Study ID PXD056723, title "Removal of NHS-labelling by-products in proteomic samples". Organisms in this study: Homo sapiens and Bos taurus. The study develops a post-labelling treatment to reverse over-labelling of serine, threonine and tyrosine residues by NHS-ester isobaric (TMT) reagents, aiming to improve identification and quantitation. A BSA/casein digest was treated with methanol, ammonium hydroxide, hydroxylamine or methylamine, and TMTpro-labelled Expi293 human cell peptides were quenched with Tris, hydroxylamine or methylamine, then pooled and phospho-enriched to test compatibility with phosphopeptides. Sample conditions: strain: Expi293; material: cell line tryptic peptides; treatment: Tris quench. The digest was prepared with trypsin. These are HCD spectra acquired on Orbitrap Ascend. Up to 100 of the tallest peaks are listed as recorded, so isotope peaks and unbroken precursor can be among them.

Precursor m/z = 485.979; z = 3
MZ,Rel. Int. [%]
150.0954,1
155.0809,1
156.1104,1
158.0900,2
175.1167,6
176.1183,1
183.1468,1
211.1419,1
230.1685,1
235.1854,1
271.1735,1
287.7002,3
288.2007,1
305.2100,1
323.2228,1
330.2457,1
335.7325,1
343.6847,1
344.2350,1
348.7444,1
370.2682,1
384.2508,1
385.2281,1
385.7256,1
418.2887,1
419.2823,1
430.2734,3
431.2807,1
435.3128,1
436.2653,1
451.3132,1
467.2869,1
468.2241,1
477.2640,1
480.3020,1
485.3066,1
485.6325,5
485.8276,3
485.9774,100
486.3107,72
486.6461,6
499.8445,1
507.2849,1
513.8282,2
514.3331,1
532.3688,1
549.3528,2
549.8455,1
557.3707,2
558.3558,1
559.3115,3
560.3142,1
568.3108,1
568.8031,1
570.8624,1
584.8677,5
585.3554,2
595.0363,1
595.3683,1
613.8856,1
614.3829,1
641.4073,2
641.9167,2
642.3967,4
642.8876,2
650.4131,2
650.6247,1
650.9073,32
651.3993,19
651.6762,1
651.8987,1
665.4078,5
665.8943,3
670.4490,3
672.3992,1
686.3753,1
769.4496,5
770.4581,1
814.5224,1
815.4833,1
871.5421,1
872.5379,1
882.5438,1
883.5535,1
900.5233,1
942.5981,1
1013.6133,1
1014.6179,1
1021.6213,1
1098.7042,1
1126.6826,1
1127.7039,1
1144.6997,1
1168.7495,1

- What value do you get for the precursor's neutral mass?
  Applying (m/z − 1.00728) × 3 yields 1454.915 Da.

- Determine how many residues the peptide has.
  10 residues long.

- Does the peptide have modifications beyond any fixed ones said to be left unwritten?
  Yes, report a TMTpro tag on the N-terminus.

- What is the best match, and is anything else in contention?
  [TMTpro]-LRLPLEAALR
How sure: confident

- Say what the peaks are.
  158.0900 y1-NH3, 175.1167 y1, 176.1183 y1 M+1, 271.1735 y2-NH3, 287.7002 b2++, 288.2007 b2++ M+1, 305.2100 whole tag, 335.7325 b3-NH3++, 384.2508 b4-NH3++, 385.2281 y7++, 418.2887 b1, 430.2734 y4, 431.2807 y4 M+1, 480.3020 p-NH3+++, 485.9774 p+++, 486.3107 p+++ M+1, 486.6461 p+++ M+2, 513.8282 b6++, 514.3331 b6++ M+1, 549.3528 b7++, 557.3707 b2-NH3, 559.3115 y5, 560.3142 y5 M+1, 584.8677 b8++, 641.4073 b9++, 670.4490 b3-NH3, 672.3992 y6, 769.4496 y7, 770.4581 y7 M+1, 882.5438 y8, 883.5535 y8 M+1

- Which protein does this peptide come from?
  Epiplakin (EPPK1, P58107, Homo sapiens), residues 411 to 420.

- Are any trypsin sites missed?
  The enzyme failed to cut after R2, giving a count of 1.

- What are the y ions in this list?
  y1, y4, y5, y6, y7 and y8.

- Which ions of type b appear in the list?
  b1, b2, b6, b7, b8 and b9.